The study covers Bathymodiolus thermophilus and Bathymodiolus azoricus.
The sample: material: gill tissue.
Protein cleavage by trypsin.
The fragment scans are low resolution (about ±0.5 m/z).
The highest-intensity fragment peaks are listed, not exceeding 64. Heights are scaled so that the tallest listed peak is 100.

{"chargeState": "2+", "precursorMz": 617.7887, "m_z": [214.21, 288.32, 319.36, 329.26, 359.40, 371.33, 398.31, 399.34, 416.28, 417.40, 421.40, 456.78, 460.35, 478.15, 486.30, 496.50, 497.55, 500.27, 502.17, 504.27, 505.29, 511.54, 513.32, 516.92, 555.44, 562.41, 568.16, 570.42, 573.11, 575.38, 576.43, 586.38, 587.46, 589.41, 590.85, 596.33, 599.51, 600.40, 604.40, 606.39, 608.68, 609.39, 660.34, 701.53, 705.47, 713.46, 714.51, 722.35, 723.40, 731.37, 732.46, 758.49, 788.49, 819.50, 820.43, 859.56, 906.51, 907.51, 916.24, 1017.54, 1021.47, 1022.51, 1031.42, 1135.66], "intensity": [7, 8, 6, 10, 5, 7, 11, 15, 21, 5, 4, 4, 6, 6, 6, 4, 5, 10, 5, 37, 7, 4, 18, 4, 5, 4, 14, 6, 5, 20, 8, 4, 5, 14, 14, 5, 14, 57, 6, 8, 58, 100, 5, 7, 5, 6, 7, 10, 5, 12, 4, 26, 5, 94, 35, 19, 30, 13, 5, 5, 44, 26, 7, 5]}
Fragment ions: 319.36 [y3], 504.27 [y5], 575.38 [y6], 288.32 [y6²⁺], 722.35 [y7], 819.50 [y8], 906.51 [y9], 1021.47 [y10], 1135.66 [y11], 214.21 [b2], 329.26 [b3], 416.28 [b4], 513.32 [b5], 660.34 [b6], 731.37 [b7], 788.49 [b8], 1031.42 [b10], 486.30 [y5-H2O], 705.47 [y7-NH3], 398.31 [b4-H2O], 399.34 [b4-NH3], 713.46 [b7-H2O], 714.51 [b7-NH3], 608.68 [parent-H2O²⁺], 417.40 [b4 13C], 505.29 [y5 13C], 576.43 [y6 13C], 723.40 [y7 13C], 732.46 [b7 13C], 820.43 [y8 13C], 907.51 [y9 13C], 1022.51 [y10 13C]
Leading candidate: VNDSPFAGQDGK
How sure: 0.99
Modifications: none
Elemental formula: C52H79N15O20
Calculated monoisotopic mass: 1233.5626 Da
Mass error: +0.2 ppm
Share of listed intensity explained: 59%
Backbone bonds with an ion: 10 of 11
Measured neutral mass: 1233.563 Da
Order not fixed by the main ion series: G11-K12